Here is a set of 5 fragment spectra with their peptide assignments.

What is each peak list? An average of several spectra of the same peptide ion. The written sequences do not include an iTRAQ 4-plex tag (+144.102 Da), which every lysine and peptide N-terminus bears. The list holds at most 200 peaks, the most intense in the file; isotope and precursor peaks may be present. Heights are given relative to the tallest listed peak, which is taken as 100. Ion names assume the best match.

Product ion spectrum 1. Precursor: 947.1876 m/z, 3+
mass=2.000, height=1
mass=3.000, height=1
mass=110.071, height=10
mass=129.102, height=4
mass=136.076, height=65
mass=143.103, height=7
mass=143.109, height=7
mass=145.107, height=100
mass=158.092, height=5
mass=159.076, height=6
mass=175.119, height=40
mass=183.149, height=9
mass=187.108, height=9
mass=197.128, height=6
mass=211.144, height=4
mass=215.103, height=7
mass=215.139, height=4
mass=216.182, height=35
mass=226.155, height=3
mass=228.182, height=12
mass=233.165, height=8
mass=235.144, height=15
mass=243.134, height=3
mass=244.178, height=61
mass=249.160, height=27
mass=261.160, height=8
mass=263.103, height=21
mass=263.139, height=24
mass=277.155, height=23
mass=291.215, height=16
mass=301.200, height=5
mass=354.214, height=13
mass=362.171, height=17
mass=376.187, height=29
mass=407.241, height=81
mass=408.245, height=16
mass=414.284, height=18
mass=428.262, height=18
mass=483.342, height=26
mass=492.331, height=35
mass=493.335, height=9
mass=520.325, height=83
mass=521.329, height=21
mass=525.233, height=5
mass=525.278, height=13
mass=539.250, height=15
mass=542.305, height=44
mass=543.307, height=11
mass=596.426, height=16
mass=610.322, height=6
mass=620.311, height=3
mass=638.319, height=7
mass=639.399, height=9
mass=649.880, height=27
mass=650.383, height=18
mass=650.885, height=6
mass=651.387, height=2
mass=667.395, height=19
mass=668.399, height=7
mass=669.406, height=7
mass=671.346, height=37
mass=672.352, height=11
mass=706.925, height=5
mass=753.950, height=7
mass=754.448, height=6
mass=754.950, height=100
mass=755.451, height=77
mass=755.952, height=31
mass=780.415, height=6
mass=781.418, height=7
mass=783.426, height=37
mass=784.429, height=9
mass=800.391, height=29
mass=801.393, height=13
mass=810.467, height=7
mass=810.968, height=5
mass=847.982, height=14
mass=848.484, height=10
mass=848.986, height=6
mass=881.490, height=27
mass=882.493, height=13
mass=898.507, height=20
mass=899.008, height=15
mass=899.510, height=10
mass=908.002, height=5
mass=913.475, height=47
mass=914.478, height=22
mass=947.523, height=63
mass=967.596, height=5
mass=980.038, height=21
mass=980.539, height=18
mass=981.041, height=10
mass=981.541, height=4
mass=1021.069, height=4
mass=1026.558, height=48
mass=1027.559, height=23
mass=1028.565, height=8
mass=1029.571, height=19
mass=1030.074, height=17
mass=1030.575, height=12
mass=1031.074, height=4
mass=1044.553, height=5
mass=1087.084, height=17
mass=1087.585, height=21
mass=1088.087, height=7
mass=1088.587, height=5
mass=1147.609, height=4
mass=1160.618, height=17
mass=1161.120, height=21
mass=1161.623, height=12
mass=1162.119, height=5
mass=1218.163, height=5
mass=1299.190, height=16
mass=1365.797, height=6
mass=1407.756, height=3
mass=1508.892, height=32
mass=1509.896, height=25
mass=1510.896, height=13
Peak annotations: 175.119 y1 +R, 428.262 y4 +GPV, 542.305 y5 +N, 671.346 y6 +E, 800.391 y7 +E, 913.475 y8 +I, 1026.558 y9 +I, 649.880 y10++ +K, 1508.892 y12 +PL, 754.950 y12++, 847.982 y14++ +GE, 898.507 y15++ +T, 980.038 y16++ +Y, 1029.571 y17++ +V, 1087.084 y18++ +D, 1160.618 y19++ +F, 244.178 b1 +V, 407.241 b2 +Y, 520.325 b3 +L, 667.395 b4 +F, 881.490 b6 +DV, 1044.553 b7 +Y, 158.092 y1-NH3, 354.214 y3-NH3, 525.278 y5-NH3, 810.467 y13-H2O++, 216.182 a1, 492.331 a3, 639.399 a4, 159.076 internal-TG, 183.149 internal-PL-CO, 187.108 internal-DV-CO, 197.128 internal-PV, 211.144 internal-PL, 215.103 internal-DV, 215.139 internal-IE-CO, 233.165 internal-LF-CO, 235.144 internal-VY-CO, 243.134 internal-IE, 249.160 internal-YL-CO, 261.160 internal-LF, 263.103 internal-FD, 263.139 internal-VY, 277.155 internal-YL, 362.171 internal-FDV, 376.187 internal-LFD, 483.342 internal-PLK, 525.233 internal-FDVY, 539.250 internal-YLFD, 596.426 internal-PLKI, 136.076 Imm-Y, 145.107 cleaved tag, 408.245 b2 iso1, 493.335 a3 iso1, 521.329 b3 iso1, 543.307 y5 iso1, 650.383 y10++ iso1, 650.885 y10++ iso2, 651.387 y10++ iso3, 668.399 b4 iso1, 672.352 y6 iso1, 755.451 y12++ iso1, 755.952 y12++ iso2, 801.393 y7 iso1, 810.968 y13-H2O++ iso1, 848.484 y14++ iso1, 848.986 y14++ iso2, 882.493 b6 iso1, 899.008 y15++ iso1, 899.510 y15++ iso2, 914.478 y8 iso1, 980.539 y16++ iso1, 981.041 y16++ iso2, 981.541 y16++ iso3, 1027.559 y9 iso1, 1028.565 y9 iso2, 1030.074 y17++ iso1, 1030.575 y17++ iso2, 1031.074 y17++ iso3, 1087.585 y18++ iso1, 1088.087 y18++ iso2, 1088.587 y18++ iso3, 1161.120 y19++ iso1, 1161.623 y19++ iso2, 1162.119 y19++ iso3, 1509.896 y12 iso1, 1510.896 y12 iso2
Match: VYLFDVYTGEPLKIIEENGPVR, very high, 99%

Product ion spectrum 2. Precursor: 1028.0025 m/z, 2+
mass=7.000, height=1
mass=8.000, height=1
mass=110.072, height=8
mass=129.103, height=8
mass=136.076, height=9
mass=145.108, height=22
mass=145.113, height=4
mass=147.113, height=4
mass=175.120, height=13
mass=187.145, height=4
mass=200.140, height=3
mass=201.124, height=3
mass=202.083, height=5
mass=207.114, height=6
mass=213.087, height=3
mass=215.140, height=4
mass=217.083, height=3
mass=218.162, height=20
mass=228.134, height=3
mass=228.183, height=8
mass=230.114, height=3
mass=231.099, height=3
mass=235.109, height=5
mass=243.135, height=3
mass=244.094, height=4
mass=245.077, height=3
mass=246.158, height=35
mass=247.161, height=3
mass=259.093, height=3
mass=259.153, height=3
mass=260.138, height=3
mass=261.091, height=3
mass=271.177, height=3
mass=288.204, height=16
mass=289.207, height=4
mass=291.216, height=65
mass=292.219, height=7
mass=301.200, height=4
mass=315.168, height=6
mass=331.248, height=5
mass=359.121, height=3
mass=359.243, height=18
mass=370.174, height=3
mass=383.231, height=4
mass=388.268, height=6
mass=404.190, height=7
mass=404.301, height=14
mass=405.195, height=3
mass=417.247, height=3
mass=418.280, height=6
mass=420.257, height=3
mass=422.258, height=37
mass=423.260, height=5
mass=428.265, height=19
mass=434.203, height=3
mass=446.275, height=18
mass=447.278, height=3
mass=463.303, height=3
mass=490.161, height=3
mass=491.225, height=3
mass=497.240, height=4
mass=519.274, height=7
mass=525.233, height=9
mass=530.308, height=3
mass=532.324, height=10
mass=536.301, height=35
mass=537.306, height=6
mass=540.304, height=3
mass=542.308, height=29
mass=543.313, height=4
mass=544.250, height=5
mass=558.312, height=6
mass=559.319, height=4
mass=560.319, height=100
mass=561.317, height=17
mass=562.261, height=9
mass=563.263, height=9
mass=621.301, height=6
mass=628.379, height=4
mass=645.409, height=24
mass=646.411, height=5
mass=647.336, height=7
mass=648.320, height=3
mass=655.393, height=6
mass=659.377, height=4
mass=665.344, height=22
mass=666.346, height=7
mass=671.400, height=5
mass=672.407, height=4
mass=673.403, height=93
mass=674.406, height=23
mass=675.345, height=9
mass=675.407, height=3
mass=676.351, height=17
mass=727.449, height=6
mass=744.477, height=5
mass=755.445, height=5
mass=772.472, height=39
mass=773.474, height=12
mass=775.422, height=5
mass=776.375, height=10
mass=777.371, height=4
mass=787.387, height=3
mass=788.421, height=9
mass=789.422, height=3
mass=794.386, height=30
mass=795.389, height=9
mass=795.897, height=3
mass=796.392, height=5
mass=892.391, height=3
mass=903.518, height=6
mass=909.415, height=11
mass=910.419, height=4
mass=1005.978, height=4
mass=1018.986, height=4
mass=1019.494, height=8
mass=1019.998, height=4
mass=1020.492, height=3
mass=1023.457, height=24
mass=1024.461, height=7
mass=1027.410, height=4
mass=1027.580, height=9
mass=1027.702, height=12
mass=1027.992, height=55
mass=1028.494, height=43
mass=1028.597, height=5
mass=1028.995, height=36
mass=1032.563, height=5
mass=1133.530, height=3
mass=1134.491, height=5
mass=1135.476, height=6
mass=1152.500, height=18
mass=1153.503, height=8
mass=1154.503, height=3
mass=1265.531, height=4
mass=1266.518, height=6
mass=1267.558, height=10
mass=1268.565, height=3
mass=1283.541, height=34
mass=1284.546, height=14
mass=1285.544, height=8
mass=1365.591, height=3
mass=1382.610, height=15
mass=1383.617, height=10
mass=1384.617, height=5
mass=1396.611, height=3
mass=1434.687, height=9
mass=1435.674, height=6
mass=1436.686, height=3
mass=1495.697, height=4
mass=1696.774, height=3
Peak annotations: 291.216 y1 +K, 422.258 y2 +M, 536.301 y3 +N, 665.344 y4 +E, 794.386 y5 +E, 909.415 y6 +D, 1023.457 y7 +N, 1152.500 y8 +E, 1283.541 y9 +M, 1382.610 y10 +V, 1495.697 y11 +L, 1696.774 y13 +SN, 246.158 b1 +T, 359.243 b2 +L, 446.275 b3 +S, 560.319 b4 +N, 673.403 b5 +L, 772.472 b6 +V, 903.518 b7 +M, 1032.563 b8 +E, 519.274 y3-NH3, 647.336 y4-H2O, 648.320 y4-NH3, 776.375 y5-H2O, 892.391 y6-NH3, 1134.491 y8-H2O, 1135.476 y8-NH3, 1265.531 y9-H2O, 1266.518 y9-NH3, 1365.591 y10-NH3, 428.265 b3-H2O, 542.308 b4-H2O, 655.393 b5-H2O, 755.445 b6-NH3, 218.162 a1, 331.248 a2, 418.280 a3, 532.324 a4, 645.409 a5, 744.477 a6, 1019.494 parent-NH3++, 200.140 internal-NL-CO, 201.124 internal-LS, 202.083 internal-SN, 217.083 internal-DE-CO, 228.134 internal-NL, 231.099 internal-EE-CO, 244.094 internal-EN, 245.077 internal-DE, 259.093 internal-EE, 261.091 internal-ME, 315.168 internal-LSN, 359.121 internal-END, 490.161 internal-MEND, 145.108 cleaved tag, 247.161 b1 iso1, 292.219 y1 iso1, 423.260 y2 iso1, 447.278 b3 iso1, 537.306 y3 iso1, 543.313 b4-H2O iso1, 561.317 b4 iso1, 646.411 a5 iso1, 666.346 y4 iso1, 674.406 b5 iso1, 675.407 b5 iso2, 773.474 b6 iso1, 777.371 y5-H2O iso1, 795.389 y5 iso1, 796.392 y5 iso2, 910.419 y6 iso1, 1019.998 parent-NH3++ iso1, 1020.492 parent-NH3++ iso2, 1024.461 y7 iso1, 1153.503 y8 iso1, 1154.503 y8 iso2, 1284.546 y9 iso1, 1285.544 y9 iso2, 1383.617 y10 iso1, 1384.617 y10 iso2
Match: TLSNLVMENDEENMK, very high, 99%

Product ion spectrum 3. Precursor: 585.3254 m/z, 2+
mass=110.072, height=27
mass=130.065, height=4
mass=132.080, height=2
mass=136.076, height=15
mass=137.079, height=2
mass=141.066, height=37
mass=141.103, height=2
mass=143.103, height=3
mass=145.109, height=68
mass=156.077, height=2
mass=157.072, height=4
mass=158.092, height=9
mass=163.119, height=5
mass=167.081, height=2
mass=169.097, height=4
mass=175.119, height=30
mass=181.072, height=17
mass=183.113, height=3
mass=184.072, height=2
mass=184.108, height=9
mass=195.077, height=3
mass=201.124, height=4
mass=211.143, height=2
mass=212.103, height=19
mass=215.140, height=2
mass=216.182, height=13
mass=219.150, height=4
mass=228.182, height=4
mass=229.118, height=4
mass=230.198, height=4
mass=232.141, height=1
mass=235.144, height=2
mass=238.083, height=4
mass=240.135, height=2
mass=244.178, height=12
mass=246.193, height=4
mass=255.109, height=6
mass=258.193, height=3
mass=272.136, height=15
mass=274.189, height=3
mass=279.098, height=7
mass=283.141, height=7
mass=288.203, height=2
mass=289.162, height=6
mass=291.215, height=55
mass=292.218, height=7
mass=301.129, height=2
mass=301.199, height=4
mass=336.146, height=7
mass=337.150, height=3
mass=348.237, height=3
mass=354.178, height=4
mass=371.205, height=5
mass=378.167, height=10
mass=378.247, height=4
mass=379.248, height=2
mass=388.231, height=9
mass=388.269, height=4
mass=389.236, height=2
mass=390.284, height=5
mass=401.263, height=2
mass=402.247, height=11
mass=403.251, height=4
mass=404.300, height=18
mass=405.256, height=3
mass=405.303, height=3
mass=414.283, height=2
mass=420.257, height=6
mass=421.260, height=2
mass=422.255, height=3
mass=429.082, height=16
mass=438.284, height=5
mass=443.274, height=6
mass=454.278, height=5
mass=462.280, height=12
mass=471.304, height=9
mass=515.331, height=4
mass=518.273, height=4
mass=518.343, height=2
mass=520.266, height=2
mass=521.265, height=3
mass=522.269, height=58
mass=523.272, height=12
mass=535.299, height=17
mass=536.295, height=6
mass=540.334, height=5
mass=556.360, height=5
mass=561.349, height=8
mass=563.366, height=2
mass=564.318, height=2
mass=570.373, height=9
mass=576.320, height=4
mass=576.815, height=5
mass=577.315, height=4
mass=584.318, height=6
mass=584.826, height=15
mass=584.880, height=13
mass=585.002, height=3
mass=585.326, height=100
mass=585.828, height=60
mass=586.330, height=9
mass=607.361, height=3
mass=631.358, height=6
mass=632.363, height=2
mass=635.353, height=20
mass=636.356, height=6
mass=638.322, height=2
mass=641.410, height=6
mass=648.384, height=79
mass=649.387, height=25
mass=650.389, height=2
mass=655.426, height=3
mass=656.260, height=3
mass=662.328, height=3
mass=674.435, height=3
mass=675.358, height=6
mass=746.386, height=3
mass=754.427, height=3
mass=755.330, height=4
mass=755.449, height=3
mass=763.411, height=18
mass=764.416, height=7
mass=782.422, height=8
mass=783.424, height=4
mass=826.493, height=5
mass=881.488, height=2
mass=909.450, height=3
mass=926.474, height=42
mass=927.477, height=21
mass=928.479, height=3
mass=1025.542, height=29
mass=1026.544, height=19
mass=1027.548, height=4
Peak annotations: 175.119 y1 +R, 289.162 y2 +N, 388.231 y3 +V, 535.299 y4 +F, 648.384 y5 +L, 763.411 y6 +D, 926.474 y7 +Y, 244.178 b1 +V, 522.269 b3 +YD, 635.353 b4 +L, 782.422 b5 +F, 881.488 b6 +V, 158.092 y1-NH3, 272.136 y2-NH3, 371.205 y3-NH3, 518.273 y4-NH3, 631.358 y5-NH3, 746.386 y6-NH3, 909.450 y7-NH3, 216.182 a1, 607.361 a4, 754.427 a5, 576.320 parent-H2O++, 576.815 parent-NH3++, 585.326 parent++, 136.076 Imm-Y, 145.109 cleaved tag, 137.079 Imm-Y iso1, 389.236 y3 iso1, 523.272 b3 iso1, 536.295 y4 iso1, 577.315 parent-NH3++ iso1, 585.828 parent++ iso1, 586.330 parent++ iso2, 632.363 y5-NH3 iso1, 636.356 b4 iso1, 649.387 y5 iso1, 650.389 y5 iso2, 764.416 y6 iso1, 783.424 b5 iso1, 927.477 y7 iso1, 928.479 y7 iso2
Match: VYDLFVNR, very high, 99%

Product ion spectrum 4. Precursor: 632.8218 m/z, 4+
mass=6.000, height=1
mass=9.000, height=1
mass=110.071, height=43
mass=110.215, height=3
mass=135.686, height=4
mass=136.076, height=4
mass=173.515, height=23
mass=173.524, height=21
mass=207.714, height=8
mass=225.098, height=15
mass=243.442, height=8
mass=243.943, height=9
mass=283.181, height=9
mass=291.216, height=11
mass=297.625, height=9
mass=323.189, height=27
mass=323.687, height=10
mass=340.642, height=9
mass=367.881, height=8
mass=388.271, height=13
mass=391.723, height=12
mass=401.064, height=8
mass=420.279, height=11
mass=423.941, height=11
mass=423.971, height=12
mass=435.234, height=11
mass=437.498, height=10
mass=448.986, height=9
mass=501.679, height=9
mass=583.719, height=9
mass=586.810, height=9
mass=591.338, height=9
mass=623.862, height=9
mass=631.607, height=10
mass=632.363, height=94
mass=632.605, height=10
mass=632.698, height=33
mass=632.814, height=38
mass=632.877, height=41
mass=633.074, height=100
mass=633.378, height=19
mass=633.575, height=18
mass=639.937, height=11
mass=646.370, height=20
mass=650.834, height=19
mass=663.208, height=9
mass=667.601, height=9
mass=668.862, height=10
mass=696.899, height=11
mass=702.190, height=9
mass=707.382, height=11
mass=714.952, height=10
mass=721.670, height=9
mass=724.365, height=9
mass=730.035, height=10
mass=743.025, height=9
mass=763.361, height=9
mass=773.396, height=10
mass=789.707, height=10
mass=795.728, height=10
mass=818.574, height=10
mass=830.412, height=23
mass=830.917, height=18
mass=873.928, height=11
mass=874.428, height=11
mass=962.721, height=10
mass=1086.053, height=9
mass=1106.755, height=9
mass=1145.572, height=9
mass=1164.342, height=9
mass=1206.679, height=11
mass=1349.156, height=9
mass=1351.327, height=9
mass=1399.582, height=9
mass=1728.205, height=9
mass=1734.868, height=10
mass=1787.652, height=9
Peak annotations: 291.216 y1 +K, 323.189 y4++ +PEQ, 391.723 y5++ +H, 435.234 y6++ +S, 586.810 b9++, 650.834 b10++ +Q, 707.382 b11++ +L, 830.412 b13++ +MD, 873.928 b14++ +S, 110.071 Imm-H, 323.687 y4++ iso1, 830.917 b13++ iso1, 874.428 b14++ iso1
Match: VDALERESQQLMDSHPEQK, high, 90%

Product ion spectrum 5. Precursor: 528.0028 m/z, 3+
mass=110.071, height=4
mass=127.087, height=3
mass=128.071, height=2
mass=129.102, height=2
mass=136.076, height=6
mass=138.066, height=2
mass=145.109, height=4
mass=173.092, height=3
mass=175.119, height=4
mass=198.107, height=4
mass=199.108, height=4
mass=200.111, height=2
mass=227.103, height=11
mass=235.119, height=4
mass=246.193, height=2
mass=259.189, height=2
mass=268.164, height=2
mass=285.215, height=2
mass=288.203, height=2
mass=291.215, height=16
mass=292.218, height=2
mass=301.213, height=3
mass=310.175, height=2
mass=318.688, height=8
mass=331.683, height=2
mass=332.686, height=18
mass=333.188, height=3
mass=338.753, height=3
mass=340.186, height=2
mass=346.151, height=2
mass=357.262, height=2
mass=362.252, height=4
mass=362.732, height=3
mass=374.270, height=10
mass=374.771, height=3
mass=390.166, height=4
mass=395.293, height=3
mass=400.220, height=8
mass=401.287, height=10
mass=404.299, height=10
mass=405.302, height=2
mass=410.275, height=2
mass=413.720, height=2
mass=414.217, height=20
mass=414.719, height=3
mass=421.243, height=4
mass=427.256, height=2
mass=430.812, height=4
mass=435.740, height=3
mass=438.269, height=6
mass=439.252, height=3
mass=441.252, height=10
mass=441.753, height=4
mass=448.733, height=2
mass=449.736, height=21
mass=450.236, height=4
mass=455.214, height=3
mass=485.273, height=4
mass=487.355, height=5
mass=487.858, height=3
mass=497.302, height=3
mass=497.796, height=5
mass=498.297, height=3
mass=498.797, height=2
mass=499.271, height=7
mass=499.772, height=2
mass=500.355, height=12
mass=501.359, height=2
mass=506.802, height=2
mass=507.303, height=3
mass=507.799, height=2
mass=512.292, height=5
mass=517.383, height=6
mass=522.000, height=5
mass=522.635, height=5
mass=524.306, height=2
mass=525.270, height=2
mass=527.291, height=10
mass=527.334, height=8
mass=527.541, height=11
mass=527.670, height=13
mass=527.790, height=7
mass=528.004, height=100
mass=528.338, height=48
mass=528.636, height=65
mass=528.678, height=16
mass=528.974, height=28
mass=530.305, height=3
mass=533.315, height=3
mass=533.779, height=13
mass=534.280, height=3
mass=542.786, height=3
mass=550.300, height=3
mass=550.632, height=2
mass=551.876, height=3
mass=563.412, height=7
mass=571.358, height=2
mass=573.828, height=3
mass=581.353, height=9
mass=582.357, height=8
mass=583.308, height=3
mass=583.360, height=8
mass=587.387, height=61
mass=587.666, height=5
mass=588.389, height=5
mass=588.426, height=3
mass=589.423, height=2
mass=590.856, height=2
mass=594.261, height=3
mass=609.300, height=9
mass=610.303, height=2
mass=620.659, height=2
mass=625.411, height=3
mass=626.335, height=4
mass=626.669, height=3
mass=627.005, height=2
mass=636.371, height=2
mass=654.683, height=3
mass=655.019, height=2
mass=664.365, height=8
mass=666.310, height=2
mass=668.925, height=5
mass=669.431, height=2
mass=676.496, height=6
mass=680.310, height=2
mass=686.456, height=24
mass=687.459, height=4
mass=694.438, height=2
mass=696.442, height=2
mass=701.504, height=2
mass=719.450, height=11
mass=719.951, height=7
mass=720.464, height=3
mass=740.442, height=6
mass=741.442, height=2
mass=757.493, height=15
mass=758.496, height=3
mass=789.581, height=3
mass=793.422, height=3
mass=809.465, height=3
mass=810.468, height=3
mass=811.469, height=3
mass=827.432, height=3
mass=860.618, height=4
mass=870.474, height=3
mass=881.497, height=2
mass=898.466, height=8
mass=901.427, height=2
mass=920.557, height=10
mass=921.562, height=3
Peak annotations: 291.215 y1 +K, 563.412 y2 +K, 676.496 y3 +L, 338.753 y3++, 789.581 y4 +L, 395.293 y4++, 860.618 y5 +A, 430.812 y5++, 487.355 y6++ +I, 551.876 y7++ +E, 625.411 y8++ +F, 668.925 y9++ +S, 609.300 b4, 793.422 b6 +IA, 522.000 parent-H2O+++, 528.004 parent+++, 145.109 cleaved tag, 292.218 y1 iso1, 487.858 y6++ iso1, 528.338 parent+++ iso1, 528.678 parent+++ iso2, 610.303 b4 iso1, 669.431 y9++ iso1
Match: TSFEIALLKK, high, 90%

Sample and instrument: The biological source of the sample is Plasmodium falciparum. MS2 fragmentation method: HCD.